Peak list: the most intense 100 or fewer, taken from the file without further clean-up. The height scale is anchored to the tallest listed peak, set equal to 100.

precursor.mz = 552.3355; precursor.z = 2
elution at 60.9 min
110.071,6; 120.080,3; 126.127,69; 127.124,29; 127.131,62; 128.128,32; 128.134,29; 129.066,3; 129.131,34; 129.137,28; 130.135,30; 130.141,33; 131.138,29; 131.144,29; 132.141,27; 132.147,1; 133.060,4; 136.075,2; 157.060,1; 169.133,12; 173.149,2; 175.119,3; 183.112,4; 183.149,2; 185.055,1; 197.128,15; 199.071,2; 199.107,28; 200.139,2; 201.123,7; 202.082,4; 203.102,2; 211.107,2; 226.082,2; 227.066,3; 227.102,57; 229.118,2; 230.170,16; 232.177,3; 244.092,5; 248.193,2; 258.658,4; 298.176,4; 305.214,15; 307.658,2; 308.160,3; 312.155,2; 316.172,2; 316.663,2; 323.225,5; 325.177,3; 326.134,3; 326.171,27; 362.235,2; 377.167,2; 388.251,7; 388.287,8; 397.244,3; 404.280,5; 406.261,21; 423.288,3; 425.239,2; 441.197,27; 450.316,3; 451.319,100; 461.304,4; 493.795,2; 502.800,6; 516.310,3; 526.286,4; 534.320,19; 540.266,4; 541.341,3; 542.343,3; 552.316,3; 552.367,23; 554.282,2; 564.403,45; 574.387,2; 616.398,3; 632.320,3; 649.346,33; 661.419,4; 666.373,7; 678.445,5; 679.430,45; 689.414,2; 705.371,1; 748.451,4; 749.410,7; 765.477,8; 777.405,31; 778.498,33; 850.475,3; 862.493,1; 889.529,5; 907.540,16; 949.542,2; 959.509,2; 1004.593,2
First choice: VPEVDIK[TMTpro] - very high
Calculated mass: 1102.6559 Da; Share of listed intensity explained: 74%; Protein: AHNAK nucleoprotein (Ahnak, E9Q616)
Matched peaks:
ion	m/z
y(1)	451.319
y(2)	564.403
y(3)	679.430
y(4)	778.498
y(5)	907.540
y(6)	1004.593
y(6) 2+	502.800
b(2)	197.128
b(3)	326.171
b(4)	425.239
b(5)	540.266
y(3)-H2O	661.419
y(5)-H2O	889.529
y(6)-H2O 2+	493.795
b(3)-H2O	308.160
a(2)	169.133
a(3)	298.176
a(4)	397.244
internal PE-CO	199.107
internal EV-CO	201.123
internal EV-H2O	211.107
internal PE	227.102
internal EV	229.118
internal PEVD	441.197
internal PEVDI	554.282
tag ion	305.214
reporter ion	126.127
reporter ion	127.124
reporter ion	127.131
reporter ion	128.128
reporter ion	128.134
reporter ion	129.131
reporter ion	129.137
reporter ion	130.135
reporter ion	130.141
reporter ion	131.138
reporter ion	131.144
reporter ion	132.141
reporter ion	132.147

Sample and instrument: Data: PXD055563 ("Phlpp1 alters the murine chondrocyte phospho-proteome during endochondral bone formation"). The sample originates from Mus musculus. Sample details: material: chondrocytes; extract: total protein (unenriched); fraction: 03. Protease for the digest: trypsin. What were the spectra measured on? Orbitrap Fusion Lumos.